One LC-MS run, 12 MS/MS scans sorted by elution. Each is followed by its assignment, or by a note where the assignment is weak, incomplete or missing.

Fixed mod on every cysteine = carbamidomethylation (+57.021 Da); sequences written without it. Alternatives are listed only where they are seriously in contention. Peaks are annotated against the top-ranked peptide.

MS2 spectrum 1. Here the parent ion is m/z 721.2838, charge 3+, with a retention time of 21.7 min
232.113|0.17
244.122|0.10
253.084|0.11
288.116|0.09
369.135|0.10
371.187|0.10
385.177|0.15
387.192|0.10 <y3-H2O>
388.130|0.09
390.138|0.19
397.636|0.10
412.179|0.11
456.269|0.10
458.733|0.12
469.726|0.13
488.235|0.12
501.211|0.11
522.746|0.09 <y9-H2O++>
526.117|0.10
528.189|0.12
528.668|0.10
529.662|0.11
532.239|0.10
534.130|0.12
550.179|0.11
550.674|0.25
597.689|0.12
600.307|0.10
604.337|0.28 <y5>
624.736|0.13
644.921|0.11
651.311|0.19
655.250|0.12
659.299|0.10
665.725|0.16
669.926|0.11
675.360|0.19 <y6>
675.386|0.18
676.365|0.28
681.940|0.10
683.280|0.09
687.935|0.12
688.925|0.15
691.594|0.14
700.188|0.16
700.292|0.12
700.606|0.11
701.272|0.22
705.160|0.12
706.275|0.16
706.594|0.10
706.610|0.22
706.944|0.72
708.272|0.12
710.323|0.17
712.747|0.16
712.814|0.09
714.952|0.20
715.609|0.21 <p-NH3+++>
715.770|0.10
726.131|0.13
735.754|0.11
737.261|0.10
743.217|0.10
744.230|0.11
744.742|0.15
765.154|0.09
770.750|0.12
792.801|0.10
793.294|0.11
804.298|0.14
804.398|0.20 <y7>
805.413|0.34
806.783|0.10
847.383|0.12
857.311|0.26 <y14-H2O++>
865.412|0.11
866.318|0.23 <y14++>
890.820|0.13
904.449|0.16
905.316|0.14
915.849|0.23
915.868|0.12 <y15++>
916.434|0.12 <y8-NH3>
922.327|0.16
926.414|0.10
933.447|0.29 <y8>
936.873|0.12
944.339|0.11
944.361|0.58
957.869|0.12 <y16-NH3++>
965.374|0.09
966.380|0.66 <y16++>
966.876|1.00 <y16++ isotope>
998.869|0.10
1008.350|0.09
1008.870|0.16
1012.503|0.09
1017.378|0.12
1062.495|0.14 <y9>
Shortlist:
#1 TETVEEPM[Oxidation]EEEEAAKEEK and a calcium ion in place of two protons (+37.947 Da), position not fixed by the fragments (0.40)
#2 anything else (0.60)

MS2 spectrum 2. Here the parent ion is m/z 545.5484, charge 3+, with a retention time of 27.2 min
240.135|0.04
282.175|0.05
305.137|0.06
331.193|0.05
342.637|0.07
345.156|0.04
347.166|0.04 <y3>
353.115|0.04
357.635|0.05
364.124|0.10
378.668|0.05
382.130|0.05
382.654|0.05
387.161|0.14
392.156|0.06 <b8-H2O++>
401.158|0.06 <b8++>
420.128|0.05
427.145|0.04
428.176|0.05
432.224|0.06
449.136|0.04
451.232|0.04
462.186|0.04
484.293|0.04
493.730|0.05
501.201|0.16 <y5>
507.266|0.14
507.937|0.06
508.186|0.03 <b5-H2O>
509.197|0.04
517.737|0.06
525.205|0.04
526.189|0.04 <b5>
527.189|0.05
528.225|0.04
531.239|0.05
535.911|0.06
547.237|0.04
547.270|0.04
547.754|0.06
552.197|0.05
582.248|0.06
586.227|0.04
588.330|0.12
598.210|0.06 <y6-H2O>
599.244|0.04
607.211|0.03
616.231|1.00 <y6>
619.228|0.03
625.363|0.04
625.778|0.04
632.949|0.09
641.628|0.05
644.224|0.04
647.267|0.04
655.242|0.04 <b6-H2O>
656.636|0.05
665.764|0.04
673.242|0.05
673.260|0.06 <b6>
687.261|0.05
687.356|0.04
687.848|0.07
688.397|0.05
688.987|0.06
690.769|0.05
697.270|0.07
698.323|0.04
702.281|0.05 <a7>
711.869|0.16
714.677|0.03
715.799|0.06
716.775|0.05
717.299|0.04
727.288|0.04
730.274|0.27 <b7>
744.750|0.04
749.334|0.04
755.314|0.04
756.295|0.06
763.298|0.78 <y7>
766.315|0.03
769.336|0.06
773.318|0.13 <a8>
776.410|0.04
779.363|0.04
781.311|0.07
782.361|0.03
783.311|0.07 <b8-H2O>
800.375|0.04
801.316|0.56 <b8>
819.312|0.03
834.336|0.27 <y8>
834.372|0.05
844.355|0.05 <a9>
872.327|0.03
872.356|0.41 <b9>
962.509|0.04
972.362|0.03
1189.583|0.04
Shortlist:
#1 SGEHDFGAAFDGD[Dehydrated]GDR (0.75)
#2 SGEHDFGAAFD[Dehydrated]GDGDR (0.05)
#3 anything else (0.20)
Positional isomers that this scan does not fully resolve.

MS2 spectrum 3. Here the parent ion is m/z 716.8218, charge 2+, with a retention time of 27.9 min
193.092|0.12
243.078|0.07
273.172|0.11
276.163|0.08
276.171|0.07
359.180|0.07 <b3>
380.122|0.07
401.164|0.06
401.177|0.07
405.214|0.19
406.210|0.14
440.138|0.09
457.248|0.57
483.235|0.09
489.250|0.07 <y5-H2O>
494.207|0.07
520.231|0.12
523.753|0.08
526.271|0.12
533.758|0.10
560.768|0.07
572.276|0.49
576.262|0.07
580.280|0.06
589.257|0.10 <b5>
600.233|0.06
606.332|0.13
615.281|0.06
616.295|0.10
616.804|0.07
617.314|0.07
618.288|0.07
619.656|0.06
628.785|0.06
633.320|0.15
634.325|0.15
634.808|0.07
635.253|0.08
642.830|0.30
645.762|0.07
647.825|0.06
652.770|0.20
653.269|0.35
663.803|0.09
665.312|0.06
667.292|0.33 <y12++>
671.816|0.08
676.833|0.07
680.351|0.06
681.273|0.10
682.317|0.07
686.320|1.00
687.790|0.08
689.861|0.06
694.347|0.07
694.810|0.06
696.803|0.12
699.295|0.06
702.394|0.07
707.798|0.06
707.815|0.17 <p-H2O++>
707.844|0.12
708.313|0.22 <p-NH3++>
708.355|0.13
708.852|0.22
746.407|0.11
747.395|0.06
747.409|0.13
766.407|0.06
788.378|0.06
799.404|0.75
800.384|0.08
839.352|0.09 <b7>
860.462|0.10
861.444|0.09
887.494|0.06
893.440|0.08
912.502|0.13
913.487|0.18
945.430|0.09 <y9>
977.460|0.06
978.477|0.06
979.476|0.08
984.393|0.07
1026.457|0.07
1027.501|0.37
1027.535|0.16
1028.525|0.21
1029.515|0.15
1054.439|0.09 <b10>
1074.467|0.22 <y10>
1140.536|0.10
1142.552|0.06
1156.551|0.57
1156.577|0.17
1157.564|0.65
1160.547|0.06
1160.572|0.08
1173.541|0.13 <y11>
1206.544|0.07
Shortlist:
#1 VCVETVESGAMTK, carrying a sodium ion in place of a proton (+21.982 Da) at an undetermined site (0.40)
#2 anything else (0.60)

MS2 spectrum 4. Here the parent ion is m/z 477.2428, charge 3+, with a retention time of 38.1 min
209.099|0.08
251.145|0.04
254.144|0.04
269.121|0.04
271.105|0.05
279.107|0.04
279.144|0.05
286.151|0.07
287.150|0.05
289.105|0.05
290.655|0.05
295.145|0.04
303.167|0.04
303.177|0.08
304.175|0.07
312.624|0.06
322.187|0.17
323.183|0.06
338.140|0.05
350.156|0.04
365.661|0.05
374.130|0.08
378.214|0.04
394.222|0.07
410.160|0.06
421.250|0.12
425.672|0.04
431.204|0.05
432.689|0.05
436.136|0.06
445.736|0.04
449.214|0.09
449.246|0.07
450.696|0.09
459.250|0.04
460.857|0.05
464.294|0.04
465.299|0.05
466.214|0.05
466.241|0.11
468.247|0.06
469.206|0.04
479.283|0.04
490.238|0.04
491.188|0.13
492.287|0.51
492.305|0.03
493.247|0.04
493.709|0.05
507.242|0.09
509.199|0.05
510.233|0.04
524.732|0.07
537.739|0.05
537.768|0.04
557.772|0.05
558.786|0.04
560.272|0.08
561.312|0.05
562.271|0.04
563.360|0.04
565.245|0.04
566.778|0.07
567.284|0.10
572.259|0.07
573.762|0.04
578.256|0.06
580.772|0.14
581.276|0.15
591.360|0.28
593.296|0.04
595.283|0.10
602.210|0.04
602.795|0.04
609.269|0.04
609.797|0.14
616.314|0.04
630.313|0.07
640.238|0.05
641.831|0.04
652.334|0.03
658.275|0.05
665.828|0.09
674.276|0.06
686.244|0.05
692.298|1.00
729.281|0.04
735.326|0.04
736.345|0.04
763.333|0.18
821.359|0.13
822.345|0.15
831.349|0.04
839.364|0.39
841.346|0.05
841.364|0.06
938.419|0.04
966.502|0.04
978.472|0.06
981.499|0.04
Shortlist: unassigned

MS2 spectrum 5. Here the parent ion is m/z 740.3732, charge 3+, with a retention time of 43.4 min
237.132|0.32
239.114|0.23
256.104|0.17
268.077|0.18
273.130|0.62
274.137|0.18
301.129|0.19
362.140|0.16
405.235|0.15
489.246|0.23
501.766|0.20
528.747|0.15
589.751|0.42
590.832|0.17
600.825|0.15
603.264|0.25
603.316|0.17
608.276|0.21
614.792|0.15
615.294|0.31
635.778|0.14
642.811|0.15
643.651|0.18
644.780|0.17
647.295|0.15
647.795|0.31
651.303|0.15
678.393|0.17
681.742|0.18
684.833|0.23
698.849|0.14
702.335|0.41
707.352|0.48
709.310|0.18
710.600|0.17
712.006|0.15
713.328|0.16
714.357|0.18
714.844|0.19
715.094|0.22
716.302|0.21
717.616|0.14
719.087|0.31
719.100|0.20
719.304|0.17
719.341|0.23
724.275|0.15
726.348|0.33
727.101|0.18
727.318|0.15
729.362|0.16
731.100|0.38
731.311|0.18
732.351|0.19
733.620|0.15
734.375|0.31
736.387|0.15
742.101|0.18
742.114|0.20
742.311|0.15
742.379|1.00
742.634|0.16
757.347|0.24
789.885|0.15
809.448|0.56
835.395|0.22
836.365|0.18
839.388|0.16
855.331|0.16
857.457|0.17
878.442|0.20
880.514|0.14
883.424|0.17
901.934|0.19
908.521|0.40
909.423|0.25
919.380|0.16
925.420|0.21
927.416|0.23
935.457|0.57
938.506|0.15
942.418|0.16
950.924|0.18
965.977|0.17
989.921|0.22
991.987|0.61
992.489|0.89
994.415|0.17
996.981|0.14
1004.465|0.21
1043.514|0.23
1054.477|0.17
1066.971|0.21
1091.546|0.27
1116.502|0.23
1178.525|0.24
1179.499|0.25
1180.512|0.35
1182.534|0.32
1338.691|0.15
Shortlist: none found

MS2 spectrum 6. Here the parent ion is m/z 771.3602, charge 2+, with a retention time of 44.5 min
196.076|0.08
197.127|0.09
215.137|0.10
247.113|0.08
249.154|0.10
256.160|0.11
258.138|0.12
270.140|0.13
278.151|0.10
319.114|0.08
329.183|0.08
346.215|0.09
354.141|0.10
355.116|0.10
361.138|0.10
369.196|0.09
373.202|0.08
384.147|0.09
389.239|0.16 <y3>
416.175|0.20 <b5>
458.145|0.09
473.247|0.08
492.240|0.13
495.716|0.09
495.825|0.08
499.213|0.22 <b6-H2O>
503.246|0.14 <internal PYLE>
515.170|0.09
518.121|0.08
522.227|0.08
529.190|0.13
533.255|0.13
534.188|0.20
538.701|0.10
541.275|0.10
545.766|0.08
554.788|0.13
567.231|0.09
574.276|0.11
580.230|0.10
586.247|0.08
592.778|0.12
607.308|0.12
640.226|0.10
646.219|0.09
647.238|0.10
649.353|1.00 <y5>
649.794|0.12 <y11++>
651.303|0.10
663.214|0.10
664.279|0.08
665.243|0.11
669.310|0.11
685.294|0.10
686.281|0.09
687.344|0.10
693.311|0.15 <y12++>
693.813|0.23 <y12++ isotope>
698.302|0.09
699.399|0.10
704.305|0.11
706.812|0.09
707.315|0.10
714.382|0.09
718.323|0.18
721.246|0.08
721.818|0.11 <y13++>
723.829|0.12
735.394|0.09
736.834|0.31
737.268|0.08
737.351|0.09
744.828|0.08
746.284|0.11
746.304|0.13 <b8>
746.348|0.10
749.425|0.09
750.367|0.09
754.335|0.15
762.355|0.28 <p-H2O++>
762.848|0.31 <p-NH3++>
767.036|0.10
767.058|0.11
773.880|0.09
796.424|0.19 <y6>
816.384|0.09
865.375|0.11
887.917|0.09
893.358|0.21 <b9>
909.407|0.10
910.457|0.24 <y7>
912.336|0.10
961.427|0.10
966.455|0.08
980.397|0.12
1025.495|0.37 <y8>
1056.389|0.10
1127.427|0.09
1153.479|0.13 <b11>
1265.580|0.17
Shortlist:
#1 VGSGDTN[Deamidated]NFPYLEK (0.85)
#2 VGSGDTNN[Deamidated]FPYLEK (0.10)
Positional isomers that this scan does not fully resolve.
Share of listed intensity explained: 32%

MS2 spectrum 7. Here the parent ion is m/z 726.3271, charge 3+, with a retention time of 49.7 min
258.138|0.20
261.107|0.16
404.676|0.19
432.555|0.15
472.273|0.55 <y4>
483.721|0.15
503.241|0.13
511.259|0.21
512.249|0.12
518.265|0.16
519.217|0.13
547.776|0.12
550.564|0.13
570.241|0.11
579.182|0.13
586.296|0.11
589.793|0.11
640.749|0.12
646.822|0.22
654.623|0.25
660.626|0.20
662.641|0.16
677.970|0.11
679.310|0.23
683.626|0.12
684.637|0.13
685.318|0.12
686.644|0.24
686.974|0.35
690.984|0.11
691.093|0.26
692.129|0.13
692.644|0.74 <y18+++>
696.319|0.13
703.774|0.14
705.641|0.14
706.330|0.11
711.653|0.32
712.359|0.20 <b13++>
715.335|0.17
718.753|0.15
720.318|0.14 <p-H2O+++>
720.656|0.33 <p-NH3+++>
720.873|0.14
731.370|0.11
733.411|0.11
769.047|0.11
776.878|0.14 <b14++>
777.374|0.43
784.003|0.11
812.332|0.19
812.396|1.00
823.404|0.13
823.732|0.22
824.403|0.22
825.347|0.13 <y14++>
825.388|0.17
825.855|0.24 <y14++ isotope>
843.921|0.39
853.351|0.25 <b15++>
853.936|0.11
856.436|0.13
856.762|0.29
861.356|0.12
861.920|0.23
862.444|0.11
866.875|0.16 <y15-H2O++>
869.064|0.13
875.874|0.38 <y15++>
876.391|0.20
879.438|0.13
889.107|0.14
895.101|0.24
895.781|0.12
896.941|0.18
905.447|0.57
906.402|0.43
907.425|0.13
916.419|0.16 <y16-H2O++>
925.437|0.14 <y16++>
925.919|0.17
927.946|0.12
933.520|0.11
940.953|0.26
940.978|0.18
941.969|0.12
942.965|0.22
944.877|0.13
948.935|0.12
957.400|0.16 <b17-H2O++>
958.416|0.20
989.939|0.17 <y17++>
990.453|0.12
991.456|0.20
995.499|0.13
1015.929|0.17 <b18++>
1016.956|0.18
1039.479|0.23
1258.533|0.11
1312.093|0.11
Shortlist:
#1 TPEVTCVVVDVSHEDPEVK plus a calcium ion in place of two protons (+37.947 Da), site not determined (0.35)
#2 anything else (0.65)

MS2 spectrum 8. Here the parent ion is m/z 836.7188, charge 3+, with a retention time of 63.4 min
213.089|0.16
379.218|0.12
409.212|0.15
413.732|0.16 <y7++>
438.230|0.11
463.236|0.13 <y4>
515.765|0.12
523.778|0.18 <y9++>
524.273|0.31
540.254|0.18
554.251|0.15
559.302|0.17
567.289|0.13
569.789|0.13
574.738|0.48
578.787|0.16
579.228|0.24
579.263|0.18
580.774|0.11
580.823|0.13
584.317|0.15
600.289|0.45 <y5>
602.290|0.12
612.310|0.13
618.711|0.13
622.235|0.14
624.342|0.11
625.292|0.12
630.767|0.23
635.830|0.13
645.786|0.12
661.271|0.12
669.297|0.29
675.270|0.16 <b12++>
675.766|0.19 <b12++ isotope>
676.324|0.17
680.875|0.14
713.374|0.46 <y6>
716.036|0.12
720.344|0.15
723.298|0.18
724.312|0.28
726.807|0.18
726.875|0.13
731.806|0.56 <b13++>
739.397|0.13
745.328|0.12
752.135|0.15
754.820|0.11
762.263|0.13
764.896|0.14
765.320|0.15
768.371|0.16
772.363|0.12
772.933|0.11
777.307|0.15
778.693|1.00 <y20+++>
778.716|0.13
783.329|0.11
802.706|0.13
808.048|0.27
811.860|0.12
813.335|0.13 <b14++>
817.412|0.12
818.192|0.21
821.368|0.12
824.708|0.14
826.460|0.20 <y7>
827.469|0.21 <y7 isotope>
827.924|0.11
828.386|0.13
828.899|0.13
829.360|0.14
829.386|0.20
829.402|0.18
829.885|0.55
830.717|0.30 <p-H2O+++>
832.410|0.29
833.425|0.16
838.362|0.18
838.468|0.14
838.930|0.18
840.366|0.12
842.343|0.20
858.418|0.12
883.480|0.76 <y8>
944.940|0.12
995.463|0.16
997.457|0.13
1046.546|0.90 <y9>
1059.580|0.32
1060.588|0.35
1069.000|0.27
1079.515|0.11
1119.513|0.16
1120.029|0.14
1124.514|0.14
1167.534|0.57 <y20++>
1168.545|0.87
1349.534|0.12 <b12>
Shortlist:
#1 SSPTFCDHCGSLLYGLIHQGMK (0.90)
Share of listed intensity explained: 31%

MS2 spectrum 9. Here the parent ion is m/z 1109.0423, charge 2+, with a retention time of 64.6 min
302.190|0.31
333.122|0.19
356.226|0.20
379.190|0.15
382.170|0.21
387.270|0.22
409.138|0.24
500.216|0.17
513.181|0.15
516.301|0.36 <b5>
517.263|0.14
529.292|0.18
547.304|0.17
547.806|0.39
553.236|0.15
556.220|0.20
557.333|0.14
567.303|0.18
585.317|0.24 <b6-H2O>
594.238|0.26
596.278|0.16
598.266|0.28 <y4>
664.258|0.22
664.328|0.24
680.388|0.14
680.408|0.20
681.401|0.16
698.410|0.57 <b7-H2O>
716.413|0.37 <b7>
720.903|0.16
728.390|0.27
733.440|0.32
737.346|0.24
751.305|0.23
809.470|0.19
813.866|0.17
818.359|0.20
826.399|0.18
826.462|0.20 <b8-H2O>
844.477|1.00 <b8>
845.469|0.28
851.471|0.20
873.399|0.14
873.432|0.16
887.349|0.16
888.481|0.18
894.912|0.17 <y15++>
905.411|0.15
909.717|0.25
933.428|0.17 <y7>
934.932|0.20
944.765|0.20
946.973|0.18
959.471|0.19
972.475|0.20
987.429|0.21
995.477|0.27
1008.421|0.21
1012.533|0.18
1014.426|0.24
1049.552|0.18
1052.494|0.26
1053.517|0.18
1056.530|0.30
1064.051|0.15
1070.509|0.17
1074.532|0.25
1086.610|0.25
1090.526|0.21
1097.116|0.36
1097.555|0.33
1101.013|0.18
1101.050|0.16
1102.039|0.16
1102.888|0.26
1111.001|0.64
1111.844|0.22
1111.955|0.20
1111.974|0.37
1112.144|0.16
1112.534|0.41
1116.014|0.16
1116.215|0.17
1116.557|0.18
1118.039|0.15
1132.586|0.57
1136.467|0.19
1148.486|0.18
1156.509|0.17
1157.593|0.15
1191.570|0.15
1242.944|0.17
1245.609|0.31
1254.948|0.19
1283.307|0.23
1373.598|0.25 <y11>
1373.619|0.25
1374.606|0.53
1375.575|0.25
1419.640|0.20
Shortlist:
#1 TLTISSLQPEDVATYYCQK (0.35)
#2 anything else (0.65)

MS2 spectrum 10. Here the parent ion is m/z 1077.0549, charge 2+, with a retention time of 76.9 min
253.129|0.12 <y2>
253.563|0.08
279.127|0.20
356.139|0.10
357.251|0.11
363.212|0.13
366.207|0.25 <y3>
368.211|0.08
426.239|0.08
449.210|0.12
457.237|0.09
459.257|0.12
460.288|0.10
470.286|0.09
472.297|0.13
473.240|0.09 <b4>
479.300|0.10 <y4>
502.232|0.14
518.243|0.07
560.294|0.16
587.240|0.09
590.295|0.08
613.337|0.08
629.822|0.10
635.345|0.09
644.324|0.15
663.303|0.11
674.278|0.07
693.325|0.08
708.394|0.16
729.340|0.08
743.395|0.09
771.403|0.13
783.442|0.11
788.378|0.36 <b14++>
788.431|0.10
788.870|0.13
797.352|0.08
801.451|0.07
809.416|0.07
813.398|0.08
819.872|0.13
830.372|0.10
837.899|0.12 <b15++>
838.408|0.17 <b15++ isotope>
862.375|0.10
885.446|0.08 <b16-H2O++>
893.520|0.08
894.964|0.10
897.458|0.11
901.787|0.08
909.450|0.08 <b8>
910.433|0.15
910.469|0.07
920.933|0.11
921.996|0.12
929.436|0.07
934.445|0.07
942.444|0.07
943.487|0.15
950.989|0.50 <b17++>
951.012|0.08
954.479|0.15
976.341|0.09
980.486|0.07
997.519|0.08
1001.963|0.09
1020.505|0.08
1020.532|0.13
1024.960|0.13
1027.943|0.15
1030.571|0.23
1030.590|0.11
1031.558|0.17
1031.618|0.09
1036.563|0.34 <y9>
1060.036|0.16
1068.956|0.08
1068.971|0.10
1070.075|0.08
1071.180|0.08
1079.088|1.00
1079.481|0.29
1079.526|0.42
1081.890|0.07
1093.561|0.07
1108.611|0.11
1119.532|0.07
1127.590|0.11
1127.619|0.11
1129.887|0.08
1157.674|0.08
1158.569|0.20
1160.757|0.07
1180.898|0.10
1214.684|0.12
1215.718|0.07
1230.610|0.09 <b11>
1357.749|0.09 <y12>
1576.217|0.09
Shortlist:
#1 MEIVDHALHALTDEVIIPH (0.98)
Share of listed intensity explained: 19%

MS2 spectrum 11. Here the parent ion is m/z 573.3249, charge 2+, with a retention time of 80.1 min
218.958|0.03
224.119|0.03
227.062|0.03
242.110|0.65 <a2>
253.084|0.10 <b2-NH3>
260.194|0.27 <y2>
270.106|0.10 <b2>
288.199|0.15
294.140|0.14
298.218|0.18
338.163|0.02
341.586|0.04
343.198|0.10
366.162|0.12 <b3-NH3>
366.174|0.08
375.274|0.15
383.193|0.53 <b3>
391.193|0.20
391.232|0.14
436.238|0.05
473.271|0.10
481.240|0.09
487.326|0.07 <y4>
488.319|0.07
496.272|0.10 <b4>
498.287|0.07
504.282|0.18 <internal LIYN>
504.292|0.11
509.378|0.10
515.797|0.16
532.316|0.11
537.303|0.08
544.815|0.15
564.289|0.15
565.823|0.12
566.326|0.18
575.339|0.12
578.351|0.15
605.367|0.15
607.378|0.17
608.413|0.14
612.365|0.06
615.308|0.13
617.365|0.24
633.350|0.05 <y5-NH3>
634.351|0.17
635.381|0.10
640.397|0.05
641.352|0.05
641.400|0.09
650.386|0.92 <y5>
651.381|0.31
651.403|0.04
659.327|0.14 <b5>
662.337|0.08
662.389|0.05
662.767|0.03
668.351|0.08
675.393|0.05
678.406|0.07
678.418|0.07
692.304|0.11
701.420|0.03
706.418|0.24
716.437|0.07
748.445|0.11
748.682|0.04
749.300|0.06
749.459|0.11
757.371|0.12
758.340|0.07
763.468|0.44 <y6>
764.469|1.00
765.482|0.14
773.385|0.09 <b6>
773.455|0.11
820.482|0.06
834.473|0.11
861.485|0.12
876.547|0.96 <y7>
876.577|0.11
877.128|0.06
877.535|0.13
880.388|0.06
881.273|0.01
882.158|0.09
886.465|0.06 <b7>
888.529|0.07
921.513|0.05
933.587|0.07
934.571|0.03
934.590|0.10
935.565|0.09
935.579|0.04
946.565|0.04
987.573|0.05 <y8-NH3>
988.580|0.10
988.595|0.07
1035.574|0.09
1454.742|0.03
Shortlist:
#1 [Delta:H(2)C(2)]-DQLIYNLLK (0.85)
#2 anything else (0.15)
Share of listed intensity explained: 35%

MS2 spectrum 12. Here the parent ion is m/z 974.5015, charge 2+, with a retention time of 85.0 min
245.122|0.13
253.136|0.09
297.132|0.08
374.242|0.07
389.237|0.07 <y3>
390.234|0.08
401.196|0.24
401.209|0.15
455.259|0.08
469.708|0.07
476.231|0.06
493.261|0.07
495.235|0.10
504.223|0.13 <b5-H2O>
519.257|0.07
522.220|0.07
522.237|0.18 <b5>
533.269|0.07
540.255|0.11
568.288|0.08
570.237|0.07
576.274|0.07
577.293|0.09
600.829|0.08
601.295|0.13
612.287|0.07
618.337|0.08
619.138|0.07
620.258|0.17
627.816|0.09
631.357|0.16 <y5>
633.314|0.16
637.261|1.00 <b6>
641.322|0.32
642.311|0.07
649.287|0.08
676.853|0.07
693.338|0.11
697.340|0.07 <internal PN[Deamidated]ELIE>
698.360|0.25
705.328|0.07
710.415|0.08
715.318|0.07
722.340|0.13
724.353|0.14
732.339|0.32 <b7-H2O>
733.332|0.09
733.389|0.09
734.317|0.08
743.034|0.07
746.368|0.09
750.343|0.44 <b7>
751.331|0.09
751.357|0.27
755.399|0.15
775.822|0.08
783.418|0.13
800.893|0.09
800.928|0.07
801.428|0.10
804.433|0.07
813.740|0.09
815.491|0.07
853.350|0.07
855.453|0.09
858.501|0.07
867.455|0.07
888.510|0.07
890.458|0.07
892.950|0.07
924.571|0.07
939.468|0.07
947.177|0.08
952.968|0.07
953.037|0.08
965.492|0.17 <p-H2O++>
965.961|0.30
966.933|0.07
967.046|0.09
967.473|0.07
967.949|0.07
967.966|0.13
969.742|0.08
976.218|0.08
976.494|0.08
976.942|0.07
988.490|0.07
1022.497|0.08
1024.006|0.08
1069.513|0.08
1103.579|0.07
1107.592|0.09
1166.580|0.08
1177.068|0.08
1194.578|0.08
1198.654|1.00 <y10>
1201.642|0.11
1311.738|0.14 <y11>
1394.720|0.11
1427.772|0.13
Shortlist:
#1 AFMTADLPN[Deamidated]ELIELLEK (0.55)
#2 anything else (0.45)

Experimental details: Origin (species): Homo sapiens. Experimental condition: material: esophagogastric junction tissue. The enzyme used for digestion was trypsin. Spectra from autoflex.